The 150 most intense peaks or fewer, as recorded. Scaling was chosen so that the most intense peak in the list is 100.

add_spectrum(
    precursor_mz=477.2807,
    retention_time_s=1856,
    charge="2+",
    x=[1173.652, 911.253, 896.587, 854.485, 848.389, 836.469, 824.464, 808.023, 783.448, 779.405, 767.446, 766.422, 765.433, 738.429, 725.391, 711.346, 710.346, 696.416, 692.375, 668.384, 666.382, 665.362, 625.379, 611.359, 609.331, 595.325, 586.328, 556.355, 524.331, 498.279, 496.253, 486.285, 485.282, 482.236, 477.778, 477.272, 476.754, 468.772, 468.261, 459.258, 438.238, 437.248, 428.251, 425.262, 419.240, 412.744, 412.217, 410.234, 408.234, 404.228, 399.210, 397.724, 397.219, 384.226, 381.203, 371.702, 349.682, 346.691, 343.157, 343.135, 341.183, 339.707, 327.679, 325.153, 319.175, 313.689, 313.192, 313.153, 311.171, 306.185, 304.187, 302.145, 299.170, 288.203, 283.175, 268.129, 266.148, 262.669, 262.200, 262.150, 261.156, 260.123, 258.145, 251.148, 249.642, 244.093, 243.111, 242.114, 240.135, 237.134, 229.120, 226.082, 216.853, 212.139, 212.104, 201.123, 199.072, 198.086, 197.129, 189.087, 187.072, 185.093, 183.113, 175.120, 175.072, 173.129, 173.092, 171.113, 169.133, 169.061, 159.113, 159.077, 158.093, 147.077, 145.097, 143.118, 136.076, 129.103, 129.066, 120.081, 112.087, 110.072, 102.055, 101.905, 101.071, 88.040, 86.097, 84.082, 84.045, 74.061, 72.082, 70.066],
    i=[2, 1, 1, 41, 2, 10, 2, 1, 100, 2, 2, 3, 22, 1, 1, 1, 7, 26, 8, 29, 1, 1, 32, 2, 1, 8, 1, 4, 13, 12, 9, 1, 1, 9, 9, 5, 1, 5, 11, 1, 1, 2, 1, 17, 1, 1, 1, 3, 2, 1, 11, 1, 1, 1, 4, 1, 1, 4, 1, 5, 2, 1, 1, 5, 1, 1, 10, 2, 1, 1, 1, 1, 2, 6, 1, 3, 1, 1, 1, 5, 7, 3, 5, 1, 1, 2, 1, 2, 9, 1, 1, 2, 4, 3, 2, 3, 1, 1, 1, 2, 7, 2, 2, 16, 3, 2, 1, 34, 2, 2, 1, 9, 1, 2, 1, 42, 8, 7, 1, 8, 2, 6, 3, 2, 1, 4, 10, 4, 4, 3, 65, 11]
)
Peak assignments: 175.120 y1 +R; 288.203 y2 +I; 425.262 y3 +H; 524.331 y4 +V; 262.669 y4++; 625.379 y5 +T; 313.192 y5++; 696.416 y6 +A; 783.448 y7 +S; 854.485 y8 +A; 171.113 b2 +VA; 258.145 b3 +S; 158.093 y1-NH3; 408.234 y3-NH3; 304.187 y5-H2O++; 339.707 y6-H2O++; 765.433 y7-H2O; 766.422 y7-NH3; 836.469 y8-H2O; 240.135 b3-H2O; 311.171 b4-H2O; 412.217 b5-H2O; 143.118 a2; 468.772 prec-NH3++; 145.097 internal-AT-CO; 159.077 internal-AS; 173.092 internal-AT; 173.129 internal-TV-CO; 183.113 internal-TV-H2O; 201.123 internal-TV; 237.134 internal-VH; 242.114 internal-SAT-H2O; 260.123 internal-SAT; 72.082 Imm-V; 74.061 Imm-T; 86.097 Imm-L/I; 110.072 Imm-H; 112.087 Imm-R-NH3
Match: VASATVHIR (99%)
Elemental formula: C41H72N14O12
Calculated monoisotopic mass: 952.5454 Da
Intensity explained: 63%
Backbone bonds with an ion: 8 of 8
Organism: Homo sapiens
Measured neutral mass: 952.547 Da
Order not fixed by the main ion series: none

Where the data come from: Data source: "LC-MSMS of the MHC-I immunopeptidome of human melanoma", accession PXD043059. Taxonomy: Homo sapiens. Recorded for this sample: extract: MHC class I immunoprecipitated peptides. Keep in mind that nobody digested this sample with a protease before measuring it. Mass spectrometer: orbitrap.